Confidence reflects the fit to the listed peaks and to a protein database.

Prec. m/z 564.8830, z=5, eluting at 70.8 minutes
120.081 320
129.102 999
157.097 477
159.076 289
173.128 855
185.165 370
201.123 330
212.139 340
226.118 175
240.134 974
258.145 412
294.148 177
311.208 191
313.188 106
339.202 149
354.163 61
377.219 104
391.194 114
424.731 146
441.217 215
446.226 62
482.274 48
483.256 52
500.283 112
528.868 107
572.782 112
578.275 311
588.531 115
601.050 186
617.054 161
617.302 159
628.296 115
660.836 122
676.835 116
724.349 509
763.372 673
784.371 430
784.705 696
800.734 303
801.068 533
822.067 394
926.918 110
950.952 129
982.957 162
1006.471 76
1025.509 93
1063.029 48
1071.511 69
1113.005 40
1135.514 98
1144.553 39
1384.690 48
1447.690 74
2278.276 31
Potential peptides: {"VGTVIGSNKLEQM[+15.9949]PSKEDAIEHFM[+15.9949]K": "99%"}
Bonds covered: 13 of 24; Observed mass: 2819.379 Da; Order not fixed by the main ion series: V1-G2, G6-K9, L10-M13, P14-K16, A19-I20, M24-K25
Assigned peaks:
imm(F)	120.08
a2	129.10
b2	157.10
GT internal	159.08
TV-CO internal	173.13
TV internal	201.12
b3-H2O	240.13
b3	258.15
y2	294.15
PSK internal	313.19
b4-H2O	339.20
y5++	354.16
y3-CH4SO	377.22
y3	441.22
y7++	446.23
y4	578.28
PSKEDA internal	628.30
y12++	724.35
y20+++	784.37
y20+++ iso1	784.71
y21+++	822.07
y16++	982.96
y8	1006.47
y9-CH4SO	1071.51
y9	1135.51
y12	1447.69

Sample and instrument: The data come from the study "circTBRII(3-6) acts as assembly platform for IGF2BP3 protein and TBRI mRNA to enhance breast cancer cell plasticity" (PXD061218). Derived from Homo sapiens. The sample: strain: MDA-MB-231; material: cell lysate; extract: RNA pull-down with biotinylated antisense probe, on-bead tryptic digest. Proteins were cut into peptides with trypsin. Fragmentation was carried out by HCD, with Orbitrap Exploris 480 as the instrument.